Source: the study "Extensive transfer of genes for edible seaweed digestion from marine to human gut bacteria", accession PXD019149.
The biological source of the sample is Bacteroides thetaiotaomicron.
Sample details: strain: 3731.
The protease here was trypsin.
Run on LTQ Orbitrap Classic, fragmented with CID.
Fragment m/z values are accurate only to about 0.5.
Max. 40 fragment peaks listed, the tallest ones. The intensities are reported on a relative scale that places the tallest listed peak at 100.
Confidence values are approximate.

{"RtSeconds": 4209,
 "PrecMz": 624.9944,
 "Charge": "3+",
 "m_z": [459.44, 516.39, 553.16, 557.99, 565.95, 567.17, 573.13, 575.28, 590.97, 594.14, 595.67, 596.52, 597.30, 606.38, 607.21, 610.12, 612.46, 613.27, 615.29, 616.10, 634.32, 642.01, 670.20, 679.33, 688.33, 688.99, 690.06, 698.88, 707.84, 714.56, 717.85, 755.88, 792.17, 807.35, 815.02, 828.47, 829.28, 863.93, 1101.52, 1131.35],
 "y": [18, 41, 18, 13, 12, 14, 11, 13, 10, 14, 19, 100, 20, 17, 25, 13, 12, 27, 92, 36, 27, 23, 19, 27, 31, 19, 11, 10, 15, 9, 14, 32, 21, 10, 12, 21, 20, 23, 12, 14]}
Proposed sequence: ELFSNPDVDGGLIGGAALK [90%]
Modified residues: none; Molecular formula: C83H133N21O28; Calculated monoisotopic mass: 1871.9629 Da; Mass error: -0.8 ppm; Backbone bonds with an ion: 4 of 18; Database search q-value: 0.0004; Organism: Bacteroides thetaiotaomicron
Ions assigned:
- y5, 459.44
- y6, 516.39
- y7-NH3, 612.46
- y14 2+, 642.01
- b13 2+, 679.33
- b6, 688.33
- y15 2+ or b14-H2O 2+, 698.88
- b14 2+, 707.84